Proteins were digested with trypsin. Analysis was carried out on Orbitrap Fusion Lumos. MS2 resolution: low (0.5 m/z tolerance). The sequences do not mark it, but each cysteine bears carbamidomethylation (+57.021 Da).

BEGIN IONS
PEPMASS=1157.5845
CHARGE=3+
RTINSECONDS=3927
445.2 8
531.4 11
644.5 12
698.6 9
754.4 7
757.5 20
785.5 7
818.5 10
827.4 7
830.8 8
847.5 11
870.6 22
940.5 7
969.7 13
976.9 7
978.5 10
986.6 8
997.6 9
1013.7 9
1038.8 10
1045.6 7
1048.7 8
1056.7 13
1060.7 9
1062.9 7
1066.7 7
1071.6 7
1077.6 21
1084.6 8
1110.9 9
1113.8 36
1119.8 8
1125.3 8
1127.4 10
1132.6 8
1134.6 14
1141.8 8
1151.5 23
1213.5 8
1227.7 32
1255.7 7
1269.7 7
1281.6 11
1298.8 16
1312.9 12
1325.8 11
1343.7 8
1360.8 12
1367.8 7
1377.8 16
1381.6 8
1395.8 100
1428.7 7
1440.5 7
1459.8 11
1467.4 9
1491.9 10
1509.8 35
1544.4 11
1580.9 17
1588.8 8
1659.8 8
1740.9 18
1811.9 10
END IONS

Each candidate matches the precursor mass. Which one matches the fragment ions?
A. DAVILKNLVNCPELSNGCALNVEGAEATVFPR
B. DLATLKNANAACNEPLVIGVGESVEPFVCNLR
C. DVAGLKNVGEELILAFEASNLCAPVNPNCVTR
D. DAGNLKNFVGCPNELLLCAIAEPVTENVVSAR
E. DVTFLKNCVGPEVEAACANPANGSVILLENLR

Answer E: DVTFLKNCVGPEVEAACANPANGSVILLENLR. For the b and y ions, the match counts are 1 for A, 1 for B, 7 for C, 4 for D and 25 for E.

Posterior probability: 99%
Fragment assignments: [(445.2, "b4-H2O"), (531.4, "y4"), (644.5, "y5"), (698.6, "y13++"), (757.5, "y6"), (818.5, "b7"), (870.6, "y7"), (969.7, "y8"), (978.5, "b8"), (997.6, "y19-H2O++ or y28-H2O+++"), (1038.8, "b19++"), (1056.7, "y9"), (1077.6, "b9"), (1113.8, "y10"), (1134.6, "b10"), (1227.7, "y11"), (1298.8, "y12"), (1343.7, "b12-NH3"), (1360.8, "b12"), (1377.8, "y13-H2O"), (1395.8, "y13"), (1459.8, "b13"), (1491.9, "y14-H2O"), (1509.8, "y14"), (1580.9, "y15"), (1588.8, "b14"), (1659.8, "b15"), (1740.9, "y16"), (1811.9, "y17")]